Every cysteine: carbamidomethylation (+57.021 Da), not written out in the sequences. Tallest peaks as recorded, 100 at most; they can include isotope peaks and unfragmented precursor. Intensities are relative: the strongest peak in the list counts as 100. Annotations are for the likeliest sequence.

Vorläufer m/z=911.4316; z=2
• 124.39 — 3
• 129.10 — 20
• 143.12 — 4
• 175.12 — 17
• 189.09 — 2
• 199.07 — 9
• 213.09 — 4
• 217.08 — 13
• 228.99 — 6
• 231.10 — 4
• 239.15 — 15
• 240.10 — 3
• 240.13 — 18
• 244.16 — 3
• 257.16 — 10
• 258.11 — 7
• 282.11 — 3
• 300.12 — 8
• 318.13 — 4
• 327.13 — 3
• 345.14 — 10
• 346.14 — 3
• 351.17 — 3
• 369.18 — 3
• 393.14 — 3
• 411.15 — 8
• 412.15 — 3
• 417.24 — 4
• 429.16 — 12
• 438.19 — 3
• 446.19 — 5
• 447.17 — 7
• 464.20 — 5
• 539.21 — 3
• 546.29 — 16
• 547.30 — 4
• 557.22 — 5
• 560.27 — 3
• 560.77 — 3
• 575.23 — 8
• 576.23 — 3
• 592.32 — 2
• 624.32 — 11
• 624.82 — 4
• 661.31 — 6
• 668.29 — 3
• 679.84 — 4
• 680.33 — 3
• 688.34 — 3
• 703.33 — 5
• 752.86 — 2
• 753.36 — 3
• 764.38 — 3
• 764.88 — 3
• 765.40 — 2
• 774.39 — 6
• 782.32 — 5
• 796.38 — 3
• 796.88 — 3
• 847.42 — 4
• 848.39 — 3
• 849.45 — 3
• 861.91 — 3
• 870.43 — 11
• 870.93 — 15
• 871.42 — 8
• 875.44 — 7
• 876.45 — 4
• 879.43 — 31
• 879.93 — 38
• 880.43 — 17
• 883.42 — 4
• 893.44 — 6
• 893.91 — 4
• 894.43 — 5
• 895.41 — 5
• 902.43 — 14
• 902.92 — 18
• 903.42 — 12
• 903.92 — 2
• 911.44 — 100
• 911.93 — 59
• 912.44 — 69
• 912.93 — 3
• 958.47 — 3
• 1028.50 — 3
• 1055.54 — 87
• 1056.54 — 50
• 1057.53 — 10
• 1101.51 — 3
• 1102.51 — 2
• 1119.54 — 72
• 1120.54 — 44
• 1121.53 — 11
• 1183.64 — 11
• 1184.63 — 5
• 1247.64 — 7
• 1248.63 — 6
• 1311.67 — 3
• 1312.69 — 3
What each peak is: no ion series assigned
Top hit: no confident match

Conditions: Conditions of this sample: organism: Metallosphaera javensis; material: whole cells; treatment: none (host monoculture). The enzyme used for digestion was trypsin. Spectra were acquired by HCD fragmentation; the instrument was Orbitrap Exploris 480.